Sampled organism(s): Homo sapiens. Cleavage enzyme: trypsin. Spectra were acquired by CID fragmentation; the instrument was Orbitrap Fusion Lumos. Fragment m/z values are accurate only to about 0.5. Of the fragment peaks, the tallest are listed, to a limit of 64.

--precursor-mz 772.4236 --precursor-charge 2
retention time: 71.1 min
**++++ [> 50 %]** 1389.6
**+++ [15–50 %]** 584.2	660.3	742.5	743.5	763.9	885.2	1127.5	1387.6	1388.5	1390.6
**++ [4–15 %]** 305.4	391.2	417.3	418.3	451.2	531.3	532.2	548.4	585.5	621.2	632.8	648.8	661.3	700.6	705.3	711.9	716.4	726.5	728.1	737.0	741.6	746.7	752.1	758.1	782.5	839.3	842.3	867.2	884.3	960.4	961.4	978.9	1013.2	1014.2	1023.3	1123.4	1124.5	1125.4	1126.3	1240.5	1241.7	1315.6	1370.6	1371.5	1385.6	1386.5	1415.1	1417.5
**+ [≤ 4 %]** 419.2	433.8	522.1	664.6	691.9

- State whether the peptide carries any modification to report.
  Yes, as follows: a TMTpro tag on the N-terminus.

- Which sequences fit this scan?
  {"[+304.2071]-LLEGNEYVFR": 0.95}

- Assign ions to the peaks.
  y4 = 584.2, y7 = 884.3, y9 = 1126.3, b1 = 418.3, b2 = 531.3, b3 = 660.3, b6 = 960.4, b7 = 1123.4, b1 iso1 = 419.2, b2 iso1 = 532.2, b3 iso1 = 661.3

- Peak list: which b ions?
  b1, b2, b3, b6 and b7.

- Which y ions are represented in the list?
  y4, y7 and y9.